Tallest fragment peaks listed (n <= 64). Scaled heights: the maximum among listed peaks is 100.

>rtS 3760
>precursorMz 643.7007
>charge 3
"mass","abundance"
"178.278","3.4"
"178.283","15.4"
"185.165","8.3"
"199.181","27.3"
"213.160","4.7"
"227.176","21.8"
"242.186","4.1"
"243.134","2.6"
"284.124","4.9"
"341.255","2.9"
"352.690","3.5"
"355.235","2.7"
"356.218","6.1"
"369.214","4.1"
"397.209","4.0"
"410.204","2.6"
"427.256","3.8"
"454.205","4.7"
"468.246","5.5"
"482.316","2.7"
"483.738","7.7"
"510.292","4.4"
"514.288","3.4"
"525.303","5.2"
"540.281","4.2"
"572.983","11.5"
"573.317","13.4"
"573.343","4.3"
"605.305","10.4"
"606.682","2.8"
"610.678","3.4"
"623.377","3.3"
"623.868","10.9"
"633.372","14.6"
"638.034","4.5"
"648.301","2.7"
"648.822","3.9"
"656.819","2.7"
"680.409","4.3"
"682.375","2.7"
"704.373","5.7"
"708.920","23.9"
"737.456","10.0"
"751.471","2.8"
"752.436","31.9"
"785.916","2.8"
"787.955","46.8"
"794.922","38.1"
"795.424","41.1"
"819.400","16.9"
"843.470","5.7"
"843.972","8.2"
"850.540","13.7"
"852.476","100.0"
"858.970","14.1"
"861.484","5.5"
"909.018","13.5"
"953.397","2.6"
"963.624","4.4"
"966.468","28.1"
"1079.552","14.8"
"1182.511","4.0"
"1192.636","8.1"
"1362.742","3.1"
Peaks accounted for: a2 185.165; b2 213.160; int PEG 284.124; b3 341.255; y6^2 352.690; int PEGI 397.209; y7^2 410.204; y4 468.246; b9^2 482.316; y8^2 483.738; int PEGIL 510.292; y9^2 540.281; y15^3 572.983; y15^3 iso1 573.317; y5 605.305; y16^3 610.678; int PEGILL 623.377; y6 704.373; b7 737.456; y14-18^2 785.916; y14^2 794.922; y14^2 iso1 795.424; y7 819.400; b8 850.540; y15^2 858.970; b9 963.624; y8 966.468; y9 1079.552; y10 1192.636; y12 1362.742
Call: VLKPEGILLFDVHSSFK, almost certain, 99%
Calculated monoisotopic mass: 1928.0771 Da; Error: +1.6 ppm; Matched intensity: 43%; Bonds covered: 11 of 16; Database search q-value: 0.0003; Measured neutral mass: 1928.080 Da; Order not shown by the fragments: P4-E5, G6-I7, S14-K17
Probable second peptide in the scan: HTSQPADDTLDIPTFLR [z=3] - b4 454.205; y5 633.372; y7 861.484; b9 953.397

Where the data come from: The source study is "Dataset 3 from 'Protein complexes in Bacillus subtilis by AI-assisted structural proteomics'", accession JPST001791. Taxon: Bacillus subtilis subsp. subtilis str. 168. Sample details: strain: 168; material: cells, soluble proteome; treatment: in-cell crosslinking with DSSO; extract: crosslinked peptides enriched by cation exchange and size exclusion chromatography. Protease used: trypsin. Measured on Orbitrap Fusion Lumos.